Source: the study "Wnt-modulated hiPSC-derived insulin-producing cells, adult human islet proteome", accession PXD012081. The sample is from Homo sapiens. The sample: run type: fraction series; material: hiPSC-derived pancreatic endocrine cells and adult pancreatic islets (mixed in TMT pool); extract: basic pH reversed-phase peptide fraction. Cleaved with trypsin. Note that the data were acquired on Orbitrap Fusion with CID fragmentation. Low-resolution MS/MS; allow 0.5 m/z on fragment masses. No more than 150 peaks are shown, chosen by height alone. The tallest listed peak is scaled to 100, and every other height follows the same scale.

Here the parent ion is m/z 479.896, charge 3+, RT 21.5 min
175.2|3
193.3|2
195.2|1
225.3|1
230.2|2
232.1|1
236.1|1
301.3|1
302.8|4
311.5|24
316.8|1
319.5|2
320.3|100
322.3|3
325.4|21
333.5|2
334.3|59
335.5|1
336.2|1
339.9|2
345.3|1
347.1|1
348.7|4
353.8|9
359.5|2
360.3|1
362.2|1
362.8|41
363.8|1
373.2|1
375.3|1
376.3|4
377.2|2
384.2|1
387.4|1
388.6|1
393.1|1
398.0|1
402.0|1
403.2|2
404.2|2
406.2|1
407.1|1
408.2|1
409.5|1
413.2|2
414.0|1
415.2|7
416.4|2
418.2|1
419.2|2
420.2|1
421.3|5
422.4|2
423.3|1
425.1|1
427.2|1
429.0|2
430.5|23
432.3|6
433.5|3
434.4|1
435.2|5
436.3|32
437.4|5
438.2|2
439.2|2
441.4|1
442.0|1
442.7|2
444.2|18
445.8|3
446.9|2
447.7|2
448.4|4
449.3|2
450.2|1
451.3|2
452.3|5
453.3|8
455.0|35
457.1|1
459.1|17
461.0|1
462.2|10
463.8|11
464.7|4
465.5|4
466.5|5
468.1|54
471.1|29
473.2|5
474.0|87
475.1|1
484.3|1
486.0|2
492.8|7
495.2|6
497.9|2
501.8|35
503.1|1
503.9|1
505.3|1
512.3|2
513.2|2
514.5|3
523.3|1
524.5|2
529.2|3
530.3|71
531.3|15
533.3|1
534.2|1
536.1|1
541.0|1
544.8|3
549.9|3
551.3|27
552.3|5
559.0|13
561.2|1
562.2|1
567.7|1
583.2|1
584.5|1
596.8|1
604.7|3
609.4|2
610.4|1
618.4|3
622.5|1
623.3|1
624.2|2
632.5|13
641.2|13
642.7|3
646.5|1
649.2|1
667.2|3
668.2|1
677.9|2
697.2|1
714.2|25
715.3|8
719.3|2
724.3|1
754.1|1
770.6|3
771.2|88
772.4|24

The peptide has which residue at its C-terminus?
R (arginine).

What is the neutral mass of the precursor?
From (m/z − 1.00728) × 3 we get 1436.666 Da.

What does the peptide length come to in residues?
10 amino acid residues.

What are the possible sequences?
[+229.1629]-ANDHGYDNFR, 99%

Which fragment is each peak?
175.2	y1
334.3	b4²⁺
353.8	b5-H2O²⁺
362.8	b5²⁺
415.2	b2
416.4	b2 iso1
419.2	y3-NH3
436.3	y3
437.4	y3 iso1
444.2	b6²⁺
455.0	y7²⁺
474.0	precursor-H2O³⁺
501.8	b7²⁺
530.3	b3
531.3	b3 iso1
551.3	y4
552.3	y4 iso1
559.0	b8²⁺
632.5	b9²⁺
714.2	y5
715.3	y5 iso1
771.2	y6
772.4	y6 iso1

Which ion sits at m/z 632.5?
That's b9²⁺ at m/z 632.5, in other words the first 9 residues (ANDHGYDNF), charge 2+.

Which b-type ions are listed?
b2, b3, b4, b5, b6, b7, b8 and b9.

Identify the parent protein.
Endothelin receptor type B (EDNRB, P24530), residues 425 to 434.

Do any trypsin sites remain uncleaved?
The peptide contains none.